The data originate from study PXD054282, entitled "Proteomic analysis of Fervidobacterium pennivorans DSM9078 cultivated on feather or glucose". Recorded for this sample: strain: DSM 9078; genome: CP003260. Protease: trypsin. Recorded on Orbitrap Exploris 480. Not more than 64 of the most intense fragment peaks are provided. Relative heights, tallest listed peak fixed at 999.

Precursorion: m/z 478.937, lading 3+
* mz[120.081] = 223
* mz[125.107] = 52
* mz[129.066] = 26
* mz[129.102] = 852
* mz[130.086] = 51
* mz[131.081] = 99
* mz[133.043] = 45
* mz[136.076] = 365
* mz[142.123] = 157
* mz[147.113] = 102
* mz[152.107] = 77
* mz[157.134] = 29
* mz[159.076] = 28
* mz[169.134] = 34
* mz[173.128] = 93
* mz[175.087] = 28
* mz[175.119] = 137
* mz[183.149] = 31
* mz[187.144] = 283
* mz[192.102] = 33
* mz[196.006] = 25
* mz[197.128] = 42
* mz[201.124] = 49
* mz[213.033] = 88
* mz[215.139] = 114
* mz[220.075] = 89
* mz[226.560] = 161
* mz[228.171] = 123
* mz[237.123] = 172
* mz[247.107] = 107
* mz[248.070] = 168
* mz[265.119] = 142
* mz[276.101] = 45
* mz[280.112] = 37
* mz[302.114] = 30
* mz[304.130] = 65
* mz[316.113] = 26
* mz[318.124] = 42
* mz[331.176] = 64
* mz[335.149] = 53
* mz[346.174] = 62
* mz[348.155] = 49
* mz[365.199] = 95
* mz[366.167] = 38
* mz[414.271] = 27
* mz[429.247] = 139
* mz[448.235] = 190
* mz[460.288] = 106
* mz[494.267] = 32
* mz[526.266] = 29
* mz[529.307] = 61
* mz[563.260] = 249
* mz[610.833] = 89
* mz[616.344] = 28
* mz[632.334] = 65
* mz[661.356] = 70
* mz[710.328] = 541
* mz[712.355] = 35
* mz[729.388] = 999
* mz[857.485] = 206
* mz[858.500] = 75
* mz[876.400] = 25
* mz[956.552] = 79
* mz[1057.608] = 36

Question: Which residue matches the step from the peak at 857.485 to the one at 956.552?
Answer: The gap amounts to 99.067; the matching residue is valine (V) at residue mass 99.068.

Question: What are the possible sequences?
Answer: LTYTVKPGDTLAR
Match confidence: 99%

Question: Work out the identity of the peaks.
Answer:
136.076  imm(Y)
175.119  y1
187.144  a2
197.128  b2-H2O
215.139  b2
348.155  internal TYT-H2O
365.199  y7(2+)
366.167  internal TYT
429.247  y8(2+)
460.288  y4
529.307  y10(2+)
610.833  y11(2+)
632.334  y6
661.356  y12(2+)
712.355  y7-NH3
729.388  y7
857.485  y8
956.552  y9
1057.608  y10

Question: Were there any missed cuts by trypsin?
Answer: No missed cleavages.

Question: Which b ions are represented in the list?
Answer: b2.

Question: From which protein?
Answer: 5'-nucleotidase/2',3'-cyclic phosphodiesterase-like hydrolase (Ferpe_1001, H9UC67), residues 527 to 539.